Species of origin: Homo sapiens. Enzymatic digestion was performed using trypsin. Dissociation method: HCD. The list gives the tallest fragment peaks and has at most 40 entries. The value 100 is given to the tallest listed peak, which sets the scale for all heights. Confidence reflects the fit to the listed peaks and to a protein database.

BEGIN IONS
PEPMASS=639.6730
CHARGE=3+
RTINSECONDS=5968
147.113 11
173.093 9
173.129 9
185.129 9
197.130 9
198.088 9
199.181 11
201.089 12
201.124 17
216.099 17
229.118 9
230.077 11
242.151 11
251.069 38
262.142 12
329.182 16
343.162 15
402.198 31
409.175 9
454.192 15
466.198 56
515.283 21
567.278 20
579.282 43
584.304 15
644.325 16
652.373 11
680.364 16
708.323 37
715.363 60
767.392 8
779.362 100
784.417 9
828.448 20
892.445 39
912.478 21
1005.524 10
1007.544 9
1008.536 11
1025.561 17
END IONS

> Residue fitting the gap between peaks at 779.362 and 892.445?
Difference 113.083, in line with leucine or isoleucine (L/I) (residue mass 113.084).

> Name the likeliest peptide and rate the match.
GALDNLLSQLIAELGM[Oxidation]DK 0.99

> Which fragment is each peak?
y1	147.113
y2	262.142
y3	409.175
y4	466.198
y5	579.282
y6	708.323
y7	779.362
y8	892.445
y9	1005.524
b3	242.151
b6	584.304
b8	784.417
b9	912.478
b10	1025.561
y4-CH4SO	402.198
y5-CH4SO	515.283
y6-CH4SO	644.325
y7-CH4SO	715.363
y8-CH4SO	828.448
b5-NH3	454.192
b6-NH3	567.278
b7-NH3	680.364
b8-NH3	767.392
b10-H2O	1007.544
b10-NH3	1008.536
internal-AE-CO	173.093
internal-LS-CO	173.129
internal-AL	185.129
internal-SQ-H2O	198.088
internal-AE	201.089
internal-LS	201.124
internal-SQ	216.099
internal-LD	229.118
internal-DN	230.077
internal-LSQ	329.182
internal-LDN	343.162

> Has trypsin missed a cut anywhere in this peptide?
No.

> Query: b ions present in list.
b3, b6, b8, b9 and b10.

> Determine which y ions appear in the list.
y1, y2, y3, y4, y5, y6, y7, y8 and y9.